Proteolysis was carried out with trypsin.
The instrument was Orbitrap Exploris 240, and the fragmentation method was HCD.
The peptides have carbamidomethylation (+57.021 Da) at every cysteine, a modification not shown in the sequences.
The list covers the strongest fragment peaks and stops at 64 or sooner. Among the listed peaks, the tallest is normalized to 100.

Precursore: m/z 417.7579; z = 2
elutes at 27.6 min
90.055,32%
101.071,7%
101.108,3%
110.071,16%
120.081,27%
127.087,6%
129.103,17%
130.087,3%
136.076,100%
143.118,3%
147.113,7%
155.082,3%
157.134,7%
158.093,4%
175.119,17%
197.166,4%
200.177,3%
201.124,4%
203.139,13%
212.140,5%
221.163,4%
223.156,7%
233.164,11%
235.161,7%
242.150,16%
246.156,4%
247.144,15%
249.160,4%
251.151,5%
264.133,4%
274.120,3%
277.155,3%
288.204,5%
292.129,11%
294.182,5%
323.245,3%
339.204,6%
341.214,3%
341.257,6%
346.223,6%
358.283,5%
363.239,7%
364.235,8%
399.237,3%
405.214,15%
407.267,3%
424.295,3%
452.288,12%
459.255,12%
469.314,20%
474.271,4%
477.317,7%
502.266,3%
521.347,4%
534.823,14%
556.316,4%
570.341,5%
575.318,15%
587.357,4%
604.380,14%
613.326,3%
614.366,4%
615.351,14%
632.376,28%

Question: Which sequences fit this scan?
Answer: KVIQYLA, probable

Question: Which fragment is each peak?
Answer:
* 90.055 = y1
* 101.071 = immonium Q
* 101.108 = a1
* 136.076 = immonium Y
* 200.177 = a2
* 203.139 = y2
* 235.161 = b4²⁺
* 242.150 = internal IQ
* 249.160 = internal YL-CO
* 264.133 = internal QY-CO
* 277.155 = internal YL
* 292.129 = internal QY
* 323.245 = b3-H2O
* 341.257 = b3
* 405.214 = internal IQY
* 452.288 = b4-NH3
* 469.314 = b4
* 604.380 = a5
* 614.366 = b5-H2O
* 615.351 = b5-NH3
* 632.376 = b5

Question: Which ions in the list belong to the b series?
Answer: b3, b4 and b5.

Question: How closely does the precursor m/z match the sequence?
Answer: The calculated m/z comes out at 417.7578, for an error of +0.2 ppm.